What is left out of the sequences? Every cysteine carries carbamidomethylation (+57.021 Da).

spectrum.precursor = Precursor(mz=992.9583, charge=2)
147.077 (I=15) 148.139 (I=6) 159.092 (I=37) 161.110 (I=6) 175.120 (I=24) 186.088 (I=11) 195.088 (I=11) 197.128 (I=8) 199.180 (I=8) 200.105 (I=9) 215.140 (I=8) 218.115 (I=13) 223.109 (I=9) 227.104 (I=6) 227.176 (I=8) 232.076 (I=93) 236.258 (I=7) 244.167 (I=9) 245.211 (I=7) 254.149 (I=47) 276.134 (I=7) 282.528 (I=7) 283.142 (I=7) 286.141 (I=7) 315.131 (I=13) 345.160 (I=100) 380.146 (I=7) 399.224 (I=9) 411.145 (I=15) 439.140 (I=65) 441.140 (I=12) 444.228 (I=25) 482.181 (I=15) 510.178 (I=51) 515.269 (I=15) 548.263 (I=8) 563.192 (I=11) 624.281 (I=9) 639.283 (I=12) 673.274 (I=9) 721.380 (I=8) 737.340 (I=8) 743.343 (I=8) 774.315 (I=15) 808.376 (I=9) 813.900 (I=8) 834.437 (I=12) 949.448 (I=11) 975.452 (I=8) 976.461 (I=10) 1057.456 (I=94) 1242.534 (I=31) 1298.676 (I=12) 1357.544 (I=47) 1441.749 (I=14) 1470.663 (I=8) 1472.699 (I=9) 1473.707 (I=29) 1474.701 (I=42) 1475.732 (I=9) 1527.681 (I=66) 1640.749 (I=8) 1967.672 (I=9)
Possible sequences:
- ACIIGLDGGAPWTSAGHACA	high
Modified residues: only the fixed ones
Molecular formula: C84H129N25O27S2
Monoisotopic mass: 1983.8931 Da
Matched intensity: 50%
Bond coverage: 9 of 19
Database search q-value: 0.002
Protein match: Profilin (NEMVEDRAFT_v1g246711, A7SQ65)
Measured neutral mass: 1983.902 Da
Cleavage: one end was not made by the enzyme
What each peak is: 159.092 imm W, 186.088 int(GGA), 195.088 int(GH), 199.180 int(II-CO), 227.176 int(II), 232.076 b2, 283.142 int(GGAP), 286.141 int(GLD), 345.160 b3, 399.224 int(IGLD), 444.228 int(CIIG), 515.269 b5, 673.274 y7, 774.315 y8, 1057.456 y10, 1242.534 y13, 1357.544 y14, 1470.663 y15, 1527.681 y16, 1640.749 y17

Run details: The sample derives from Nematostella vectensis. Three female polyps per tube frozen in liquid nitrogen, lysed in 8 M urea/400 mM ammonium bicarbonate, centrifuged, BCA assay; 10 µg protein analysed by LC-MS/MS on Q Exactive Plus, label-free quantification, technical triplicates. Recorded for this sample: material: whole polyps (3 females pooled); strain: North Carolina population; treatment: control (20 °C, normal conditions). Cleavage enzyme: trypsin. The experiment used HCD for fragmentation.